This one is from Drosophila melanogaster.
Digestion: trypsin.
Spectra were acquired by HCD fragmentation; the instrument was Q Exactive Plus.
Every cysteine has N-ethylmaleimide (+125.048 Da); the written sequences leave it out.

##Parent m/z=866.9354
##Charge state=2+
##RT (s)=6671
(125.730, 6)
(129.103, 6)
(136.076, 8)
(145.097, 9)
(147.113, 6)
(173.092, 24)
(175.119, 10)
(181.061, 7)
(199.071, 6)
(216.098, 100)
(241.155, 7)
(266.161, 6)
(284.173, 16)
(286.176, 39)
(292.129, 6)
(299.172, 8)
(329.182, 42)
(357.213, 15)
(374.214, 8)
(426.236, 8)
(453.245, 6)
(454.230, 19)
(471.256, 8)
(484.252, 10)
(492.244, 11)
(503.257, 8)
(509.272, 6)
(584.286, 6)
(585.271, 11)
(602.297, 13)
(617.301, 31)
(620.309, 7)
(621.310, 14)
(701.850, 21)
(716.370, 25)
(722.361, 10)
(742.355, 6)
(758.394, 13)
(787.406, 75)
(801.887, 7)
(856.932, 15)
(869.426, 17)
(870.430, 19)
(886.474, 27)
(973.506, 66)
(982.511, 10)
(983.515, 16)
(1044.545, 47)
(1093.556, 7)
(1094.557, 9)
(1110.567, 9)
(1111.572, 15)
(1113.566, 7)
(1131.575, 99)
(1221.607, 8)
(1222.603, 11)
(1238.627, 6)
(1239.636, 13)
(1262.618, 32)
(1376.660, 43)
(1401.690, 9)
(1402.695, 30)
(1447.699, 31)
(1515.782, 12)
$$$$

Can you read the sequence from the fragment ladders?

Charge 2+ and m/z 866.9354 put the neutral mass of the precursor at 1731.856 Da.

The y ions, taken from the C-terminus, build up from water plus a proton (19.018):
y1 175.119: +156.101 = R
y3 374.214: +199.095 = a gap (could be A + Q, in either order)
y4 503.257: +129.043 = E
y5 617.301: +114.044 = N
y6 716.370: +99.069 = V
y7 787.406: +71.036 = A
y8 886.474: +99.068 = V
y9 973.506: +87.032 = S
y10 1044.545: +71.039 = A
y11 1131.575: +87.030 = S
y12 1262.618: +131.043 = M
y13 1376.660: +114.042 = N
y14 1447.699: +71.039 = A
Subtracting the last y ion from MH+: 285.16 = a gap (could be V + W, in either order)

b ions, from the N-terminus, starting at a proton (1.007):
b2 173.092: +172.085 = a gap (could be A + T, in either order)
b3 286.176: +113.084 = L/I
b4 357.213: +71.037 = A
b5 471.256: +114.043 = N
b6 602.297: +131.041 = M

The steps fix <172.085>LANMSASVAVNE<199.095>R, where a mass stands for residues that they leave open. L stands for leucine or isoleucine, which have the same mass.

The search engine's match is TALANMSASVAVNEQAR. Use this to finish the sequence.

TA accounts for the 172.085 gap (calc. 172.085).
QA accounts for the 199.095 gap (calc. 199.096).
Whole peptide: calculated 1731.857 Da, measured 1731.856.

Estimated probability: 0.99
Assigned peaks: 175.119: y1, 374.214: y3, 503.257: y4, 617.301: y5, 716.370: y6, 787.406: y7, 886.474: y8, 973.506: y9, 1044.545: y10, 1131.575: y11, 1262.618: y12, 1376.660: y13, 1447.699: y14, 173.092: b2, 286.176: b3, 357.213: b4, 471.256: b5, 602.297: b6, 1113.566: y11-18, 453.245: b5-18, 454.230: b5-17, 584.286: b6-18, 585.271: b6-17, 742.355: b8-18, 145.097: a2, 299.172: LAN internal, 329.182: ASVA internal